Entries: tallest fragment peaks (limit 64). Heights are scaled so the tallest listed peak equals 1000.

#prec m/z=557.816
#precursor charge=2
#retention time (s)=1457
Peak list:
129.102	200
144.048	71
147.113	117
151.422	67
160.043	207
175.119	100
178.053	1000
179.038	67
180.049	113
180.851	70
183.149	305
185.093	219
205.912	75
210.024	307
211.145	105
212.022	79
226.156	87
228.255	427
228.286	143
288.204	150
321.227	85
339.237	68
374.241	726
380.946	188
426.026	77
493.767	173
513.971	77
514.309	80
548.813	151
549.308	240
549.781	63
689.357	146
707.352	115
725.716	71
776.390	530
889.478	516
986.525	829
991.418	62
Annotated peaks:
ion	m/z
y(1)	175.119
y(2)	288.204
y(6)	689.357
y(7)	776.390
y(8)	889.478
y(9)	986.525
y(9) 2+	493.767
b(2)	226.156
b(3)	339.237
b(3)-H2O	321.227
precursor-H2O 2+	548.813
precursor-NH3 2+	549.308
Proposed peptide: KPLSGNTELR
Confidence in the match: 99%
Next best: none found
PTMs: none | Molecular formula: C47H83N15O16 | Calculated monoisotopic mass: 1113.6142 Da | Intensity explained: 38% | Backbone bonds with an ion: 6 of 9 | Precursor neutral mass: 1113.617 Da | Residues whose order the peaks leave open: G5-E8

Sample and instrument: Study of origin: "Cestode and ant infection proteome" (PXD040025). Sample: Temnothorax nylanderi. enzyme=trypsin. Fragmentation by HCD; spectra measured on Q Exactive HF.